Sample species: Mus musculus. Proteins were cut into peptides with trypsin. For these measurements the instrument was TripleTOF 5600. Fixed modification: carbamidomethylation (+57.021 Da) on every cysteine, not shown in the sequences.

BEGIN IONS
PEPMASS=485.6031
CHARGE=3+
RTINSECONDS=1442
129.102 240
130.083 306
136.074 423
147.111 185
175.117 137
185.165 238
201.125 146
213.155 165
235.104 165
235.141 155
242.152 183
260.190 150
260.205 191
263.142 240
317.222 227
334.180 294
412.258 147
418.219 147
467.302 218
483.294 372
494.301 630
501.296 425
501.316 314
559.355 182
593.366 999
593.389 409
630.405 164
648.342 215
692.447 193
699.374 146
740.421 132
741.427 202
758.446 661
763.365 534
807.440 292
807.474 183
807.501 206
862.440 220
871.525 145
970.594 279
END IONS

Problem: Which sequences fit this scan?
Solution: KTVTAM[+15.9949]DVVYALK
Certainty: 99%
Competing matches: none

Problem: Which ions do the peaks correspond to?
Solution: y1 147.111 | y4 494.301 | y5 593.366 | y6 692.447 | y7 807.474 | b5 501.296 | b6 648.342 | b7 763.365 | b8 862.440 | y1-H2O 129.102 | b4-H2O 412.258 | b5-H2O 483.294 | b5-H2O^2+ 242.152 | b7-CH4SO 699.374 | TV internal 201.125 | VY internal 263.142 | VYA internal 334.180 | Imm-Y 136.074

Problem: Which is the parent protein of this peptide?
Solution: Histone H4 (H4c1, P62806), residues 80 to 92; the same sequence is also encoded elsewhere (other genes: 1).

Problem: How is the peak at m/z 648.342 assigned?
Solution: The ion b6 accounts for m/z 648.342: the first 6 residues (KTVTAM), charge 1+.